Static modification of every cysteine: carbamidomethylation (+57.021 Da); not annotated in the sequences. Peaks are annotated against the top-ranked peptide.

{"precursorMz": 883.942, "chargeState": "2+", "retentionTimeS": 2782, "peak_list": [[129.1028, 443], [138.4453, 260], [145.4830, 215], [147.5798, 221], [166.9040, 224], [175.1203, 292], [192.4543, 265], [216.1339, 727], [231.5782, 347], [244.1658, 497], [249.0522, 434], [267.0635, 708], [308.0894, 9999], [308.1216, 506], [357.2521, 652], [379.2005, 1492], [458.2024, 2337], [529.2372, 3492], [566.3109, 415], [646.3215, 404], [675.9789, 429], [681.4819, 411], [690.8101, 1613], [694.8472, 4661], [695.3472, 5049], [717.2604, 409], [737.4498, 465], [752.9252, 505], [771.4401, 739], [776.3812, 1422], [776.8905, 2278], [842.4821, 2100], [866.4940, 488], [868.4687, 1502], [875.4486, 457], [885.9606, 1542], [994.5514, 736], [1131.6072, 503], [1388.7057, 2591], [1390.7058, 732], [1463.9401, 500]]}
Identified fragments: y1 175.12; y6 737.45; y7 866.49; y8 994.55; y9 1131.61; y9^2 566.31; y10^2 646.32; y11 1388.71; y11^2 694.85; y12^2 776.38; b2 216.13; b3 379.20; p-17^2 875.45; y11^2+i 695.35
Ranking:
#1 SKYPCHQELAQHLR (confidence 99%)
PTMs: only the fixed ones
Bond coverage: 8 of 13
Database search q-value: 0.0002
Order not shown by the fragments: S1-K2, L9-L13

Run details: Saliva collected into 2% pilocarpine-PBS; about 2 µg protein digested in-solution with trypsin in 2 M urea, reduced with TCEP, alkylated with iodoacetamide; nanoflow LC-MS/MS on a Q Exactive; spectral counting (NSAF). Experimental condition: organism: Ixodes scapularis; material: saliva. Cleaved with trypsin. The measurements were made on Q Exactive.